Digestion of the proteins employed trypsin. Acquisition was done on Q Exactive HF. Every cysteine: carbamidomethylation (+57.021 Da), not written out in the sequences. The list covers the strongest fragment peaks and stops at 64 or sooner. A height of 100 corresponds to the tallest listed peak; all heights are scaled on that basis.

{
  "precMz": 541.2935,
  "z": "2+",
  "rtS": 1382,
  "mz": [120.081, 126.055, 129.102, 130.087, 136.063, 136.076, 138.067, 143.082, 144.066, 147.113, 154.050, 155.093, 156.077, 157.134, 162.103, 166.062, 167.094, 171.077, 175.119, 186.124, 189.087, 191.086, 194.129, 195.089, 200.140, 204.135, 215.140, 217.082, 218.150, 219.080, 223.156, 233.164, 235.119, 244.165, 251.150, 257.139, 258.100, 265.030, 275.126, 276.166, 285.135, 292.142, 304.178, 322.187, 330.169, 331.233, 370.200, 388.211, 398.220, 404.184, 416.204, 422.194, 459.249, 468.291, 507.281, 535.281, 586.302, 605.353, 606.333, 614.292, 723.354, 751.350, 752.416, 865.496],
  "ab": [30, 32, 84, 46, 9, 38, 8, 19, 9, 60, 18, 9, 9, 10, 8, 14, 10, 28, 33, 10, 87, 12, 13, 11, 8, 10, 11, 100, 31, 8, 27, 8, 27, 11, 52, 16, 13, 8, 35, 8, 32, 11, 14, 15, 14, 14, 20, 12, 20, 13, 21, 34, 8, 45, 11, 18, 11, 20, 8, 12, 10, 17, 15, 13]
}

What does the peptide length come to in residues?
Length: 9 residues.

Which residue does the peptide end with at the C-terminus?
That is lysine (K).

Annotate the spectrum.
[(147.113, "y1 +K"), (218.150, "y2 +A"), (331.233, "y3 +L"), (468.291, "y4 +H"), (605.353, "y5 +H"), (752.416, "y6 +F"), (865.496, "y7 +I"), (217.082, "b2 +SE"), (330.169, "b3 +I"), (614.292, "b5 +FH"), (751.350, "b6 +H"), (129.102, "y1-H2O"), (130.087, "y1-NH3"), (200.140, "y2-H2O"), (189.087, "a2"), (723.354, "a6"), (322.187, "HLA internal"), (388.211, "HHL internal"), (398.220, "IFH internal"), (422.194, "FHH internal"), (459.249, "HHLA internal"), (120.081, "Imm-F")]

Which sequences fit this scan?
  SEIFHHLAK	99%

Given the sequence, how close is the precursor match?
With a calculated m/z of 541.2931, the error comes to +0.8 ppm.

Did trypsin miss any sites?
There are none.